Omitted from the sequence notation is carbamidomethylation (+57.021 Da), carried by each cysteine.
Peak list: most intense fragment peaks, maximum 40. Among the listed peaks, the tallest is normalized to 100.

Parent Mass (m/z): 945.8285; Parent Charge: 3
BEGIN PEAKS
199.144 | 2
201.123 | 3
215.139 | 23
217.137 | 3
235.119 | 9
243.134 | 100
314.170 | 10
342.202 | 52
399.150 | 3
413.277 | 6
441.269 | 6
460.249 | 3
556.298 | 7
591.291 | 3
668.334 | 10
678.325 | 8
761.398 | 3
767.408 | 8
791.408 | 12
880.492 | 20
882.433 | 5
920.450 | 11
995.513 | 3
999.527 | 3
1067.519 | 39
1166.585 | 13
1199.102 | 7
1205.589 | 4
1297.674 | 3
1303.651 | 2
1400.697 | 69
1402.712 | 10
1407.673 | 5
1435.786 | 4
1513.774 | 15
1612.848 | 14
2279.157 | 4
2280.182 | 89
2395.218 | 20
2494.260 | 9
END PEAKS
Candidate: LEVVDPADQQKVLPHVFELSMGIDR
Reliability: firm, 99%
Other contenders: -
Chemical formula: C126H203N33O39S; Calculated monoisotopic mass: 2834.4637 Da; Mass error: +0.0 ppm; Intensity explained: 88%; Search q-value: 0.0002; Protein match: glycine--tRNA ligase (glyS, A0A060HNI3); Residues: 369-393
Ions assigned: 243.13 b2; 2280.18 y20; 1400.70 y12; 342.20 b3; 1067.52 y9; 215.14 a2; 2395.22 y21; 1513.77 y13; 1612.85 y14; 1166.59 y10; 791.41 y7; 920.45 y8; 314.17 int. VVD; 668.33 int. PADQQK; 2494.26 y22; 235.12 int. PH; 678.33 y6; 556.30 b5; 441.27 b4; 413.28 a4; 1435.79 b13; 591.29 y5; 460.25 y4; 201.12 int. LS; 399.15 int. DPAD; 199.14 int. VV; 1303.65 y11

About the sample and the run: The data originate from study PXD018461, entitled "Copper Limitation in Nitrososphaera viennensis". The sample was prepared from Nitrososphaera viennensis EN76. Recorded for this sample: strain: EN76; material: cells; treatment: copper limitation (TETA chelator); time: 13 days; extract: TRIzol protein extract. Proteins were digested with trypsin. For these measurements the instrument was Q Exactive Plus. These are deconvoluted peaks, so an ion of higher charge, the precursor included, can appear at its 1+ m/z.